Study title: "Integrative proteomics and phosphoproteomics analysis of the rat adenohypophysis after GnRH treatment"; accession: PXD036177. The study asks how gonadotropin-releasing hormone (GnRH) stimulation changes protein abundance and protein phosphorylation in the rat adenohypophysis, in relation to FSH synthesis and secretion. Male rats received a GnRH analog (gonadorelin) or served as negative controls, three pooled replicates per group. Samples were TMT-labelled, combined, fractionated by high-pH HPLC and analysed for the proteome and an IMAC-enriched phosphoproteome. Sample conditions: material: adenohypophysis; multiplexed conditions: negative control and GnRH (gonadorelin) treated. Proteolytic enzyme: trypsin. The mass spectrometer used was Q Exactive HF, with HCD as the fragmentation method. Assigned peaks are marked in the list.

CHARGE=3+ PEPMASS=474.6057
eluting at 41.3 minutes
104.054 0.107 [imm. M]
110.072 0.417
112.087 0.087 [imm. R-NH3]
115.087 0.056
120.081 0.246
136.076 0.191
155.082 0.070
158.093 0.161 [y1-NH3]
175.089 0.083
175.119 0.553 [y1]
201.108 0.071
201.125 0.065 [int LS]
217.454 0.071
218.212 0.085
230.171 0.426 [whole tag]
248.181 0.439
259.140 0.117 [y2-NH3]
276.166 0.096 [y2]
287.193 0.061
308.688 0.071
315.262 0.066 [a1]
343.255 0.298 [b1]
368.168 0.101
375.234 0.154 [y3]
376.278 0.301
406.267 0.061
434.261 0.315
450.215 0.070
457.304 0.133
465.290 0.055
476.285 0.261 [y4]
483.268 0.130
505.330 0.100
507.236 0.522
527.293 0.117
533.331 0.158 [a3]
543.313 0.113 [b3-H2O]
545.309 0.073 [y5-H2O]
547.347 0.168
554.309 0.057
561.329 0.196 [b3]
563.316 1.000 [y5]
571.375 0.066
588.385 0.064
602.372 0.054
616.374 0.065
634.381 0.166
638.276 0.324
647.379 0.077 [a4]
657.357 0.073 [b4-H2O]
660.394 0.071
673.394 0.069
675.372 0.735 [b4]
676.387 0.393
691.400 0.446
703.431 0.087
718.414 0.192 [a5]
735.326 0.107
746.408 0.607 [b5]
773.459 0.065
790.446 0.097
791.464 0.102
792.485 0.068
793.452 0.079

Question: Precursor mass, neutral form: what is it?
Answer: Neutral mass: 1420.795 Da; formula: (m/z − 1.00728) × 3.

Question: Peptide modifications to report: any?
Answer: Reportable modification: yes; a TMT 6/10/11-plex tag on the N-terminus.

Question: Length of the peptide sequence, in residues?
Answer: Length: 11 residues.

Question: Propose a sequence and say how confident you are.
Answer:
* (tmt)-LMSNALSTVTR (confidence 99%)

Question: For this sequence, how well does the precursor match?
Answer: Using the theoretical m/z of 474.6043, one obtains an error of +2.9 ppm.

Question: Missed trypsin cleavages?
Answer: There are none.

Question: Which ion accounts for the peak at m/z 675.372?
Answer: What appears at m/z 675.372 is b4, namely the first 4 residues (LMSN), charge 1+.

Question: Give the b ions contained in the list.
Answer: b1, b3, b4 and b5.